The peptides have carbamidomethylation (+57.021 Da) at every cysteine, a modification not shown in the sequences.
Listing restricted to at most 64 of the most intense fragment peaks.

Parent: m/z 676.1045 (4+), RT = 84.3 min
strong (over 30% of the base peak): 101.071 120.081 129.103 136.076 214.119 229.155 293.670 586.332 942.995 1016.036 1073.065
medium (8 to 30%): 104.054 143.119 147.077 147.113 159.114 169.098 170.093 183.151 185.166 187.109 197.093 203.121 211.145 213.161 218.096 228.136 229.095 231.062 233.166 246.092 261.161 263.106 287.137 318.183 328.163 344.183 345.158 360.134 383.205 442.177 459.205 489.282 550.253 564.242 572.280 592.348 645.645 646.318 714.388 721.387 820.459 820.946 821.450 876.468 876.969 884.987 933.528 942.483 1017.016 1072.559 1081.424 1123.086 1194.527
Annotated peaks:
147.113  y1
592.348  y5
721.387  y6
820.459  y7
933.528  y8
820.946  y14++
884.987  y15++
942.483  y16++
1016.036  y17++
1072.559  y18++
214.119  b2
328.163  b3
459.205  b4
129.103  y1-H2O
147.077  y2-NH3++
876.468  y15-NH3++
197.093  b2-NH3
442.177  b4-NH3
345.158  internal NMV
360.134  internal NNM
101.071  imm(Q)
104.054  imm(M)
120.081  imm(F)
136.076  imm(Y)
821.450  y14++ iso1
876.969  y15-NH3++ iso1
1073.065  y18++ iso1
Rank 1: VNNMVLFDQSTYDKLLVEGPKYK
P(correct): 99%
Mods: none
Theoretical neutral mass: 2700.3833 Da
Intensity explained: 47%
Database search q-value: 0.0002
Observed mass: 2700.389 Da
Order not shown by the fragments: V1-N2, S10-L15, G19-Y22

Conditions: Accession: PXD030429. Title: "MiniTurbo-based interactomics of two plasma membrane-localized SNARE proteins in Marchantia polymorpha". Sample: Marchantia polymorpha. enzyme=trypsin. The peptide ions were fragmented by HCD; the mass spectrometer was Q Exactive.